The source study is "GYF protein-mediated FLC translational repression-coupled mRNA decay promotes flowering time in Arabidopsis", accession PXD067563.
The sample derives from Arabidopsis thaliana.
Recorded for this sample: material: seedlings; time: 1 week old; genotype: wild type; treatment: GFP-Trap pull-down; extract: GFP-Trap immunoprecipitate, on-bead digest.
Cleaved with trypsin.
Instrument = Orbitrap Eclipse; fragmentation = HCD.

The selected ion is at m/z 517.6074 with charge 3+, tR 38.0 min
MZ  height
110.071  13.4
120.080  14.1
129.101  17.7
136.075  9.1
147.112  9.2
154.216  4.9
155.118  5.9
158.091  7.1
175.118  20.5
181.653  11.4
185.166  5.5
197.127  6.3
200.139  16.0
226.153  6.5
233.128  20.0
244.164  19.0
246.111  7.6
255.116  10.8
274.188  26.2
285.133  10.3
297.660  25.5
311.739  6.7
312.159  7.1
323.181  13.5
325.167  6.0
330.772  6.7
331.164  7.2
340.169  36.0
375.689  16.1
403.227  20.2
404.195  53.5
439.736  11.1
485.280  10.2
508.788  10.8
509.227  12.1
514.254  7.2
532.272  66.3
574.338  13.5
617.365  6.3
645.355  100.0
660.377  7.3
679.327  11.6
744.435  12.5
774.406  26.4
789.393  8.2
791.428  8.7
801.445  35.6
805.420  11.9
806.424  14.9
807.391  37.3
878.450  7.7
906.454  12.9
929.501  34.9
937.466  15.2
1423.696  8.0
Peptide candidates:
  HFHSLGAGVIEEVR	0.99
Modified residues: none | Chemical formula: C69H107N21O20 | Calculated mass: 1549.8001 Da | Matched intensity: 63% | Bonds covered: 11 of 13 | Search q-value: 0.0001 | Order taken from the database: H1-F2, H3-S4
Fragment matches:
* 110.071 = imm. H
* 120.080 = imm. F
* 158.091 = y1-17
* 175.118 = y1
* 246.111 = b4-18^2+
* 255.116 = b4^2+
* 274.188 = y2
* 285.133 = b2
* 323.181 = y5^2+
* 331.164 = b6-18^2+
* 340.169 = b6^2+
* 375.689 = b7^2+
* 403.227 = y3
* 404.195 = b8^2+
* 509.227 = b4
* 514.254 = y4-18
* 532.272 = y4
* 645.355 = y5
* 679.327 = b6
* 744.435 = y6
* 801.445 = y7
* 807.391 = b8
* 906.454 = b9
* 929.501 = y9